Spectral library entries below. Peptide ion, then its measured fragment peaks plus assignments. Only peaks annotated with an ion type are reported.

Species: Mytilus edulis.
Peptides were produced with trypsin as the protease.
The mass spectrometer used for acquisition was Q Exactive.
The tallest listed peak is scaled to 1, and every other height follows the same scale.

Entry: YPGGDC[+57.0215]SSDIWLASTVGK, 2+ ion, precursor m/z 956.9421
136.076, 0.96 imm(Y)
147.112, 0.19 y1
155.081, 0.18 int(PG)
159.091, 0.56 imm(W)
186.123, 0.18 y2-H2O
201.123, 0.15 int(TV)
204.133, 0.84 y2
212.103, 0.14 int(PGG)
229.117, 0.21 int(DI)
233.127, 0.28 a2
261.124, 0.19 b2
272.172, 0.16 int(IW-CO)
300.170, 0.18 int(IW)
303.203, 0.29 y3
318.143, 0.22 b3
327.128, 0.58 int(PGGD)
404.248, 0.29 y4
490.191, 0.24 b5
491.280, 0.64 y5
562.316, 0.64 y6
675.400, 0.32 y7
861.481, 0.64 y8
875.407, 0.83 y17++
875.909, 1.00 y17++ M+1
939.319, 0.62 b9
1052.394, 0.55 b10
1176.612, 0.23 y11
1238.469, 0.57 b11
1263.662, 0.23 y12
Confidence in the match: 99%

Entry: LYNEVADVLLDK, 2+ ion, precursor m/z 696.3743
102.055, 0.07 imm(E)
129.102, 0.17 y1-H2O
130.086, 0.08 y1-NH3
136.075, 1.00 imm(Y)
147.112, 0.13 y1
201.122, 0.06 int(EV-CO)
213.159, 0.06 int(VL)
216.097, 0.09 int(NE-CO)
226.081, 0.09 int(NE-H2O)
229.118, 0.05 int(EV)
244.092, 0.22 int(NE)
249.159, 0.66 a2
262.139, 0.18 y2
277.153, 0.18 b2
278.112, 0.10 int(YN)
286.138, 0.17 int(VAD)
328.185, 0.05 int(DVL)
343.160, 0.16 int(NEV)
375.223, 0.19 y3
391.194, 0.07 b3
399.224, 0.12 int(ADVL)
407.155, 0.05 int(YNE)
488.307, 0.20 y4
520.237, 0.04 b4
587.375, 0.13 y5
702.404, 0.16 y6
773.438, 0.40 y7
872.506, 0.22 y8
1001.552, 0.14 y9
1115.586, 0.37 y10
Confidence in the match: 99%

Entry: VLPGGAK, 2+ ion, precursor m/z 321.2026
70.065, 0.71 imm(P)
72.081, 0.86 imm(V)
84.081, 0.36 imm(K-NH3)
86.097, 0.91 imm(L/I)
101.108, 0.01 imm(K)
127.086, 0.04 int(PG-CO)
129.102, 0.27 y1-H2O
130.086, 0.09 y1-NH3
147.112, 0.19 y1
155.081, 0.14 int(PG)
185.164, 1.00 a2
186.086, 0.01 int(GGA)
200.139, 0.01 y2-H2O
201.123, 0.02 y2-NH3
212.102, 0.25 int(PGG)
213.159, 0.20 b2
215.126, 0.43 y5++
218.149, 0.07 y2
275.171, 0.13 y3
283.139, 0.32 int(PGGA)
332.192, 0.34 y4
429.245, 0.94 y5
542.328, 0.03 y6
Confidence in the match: 99%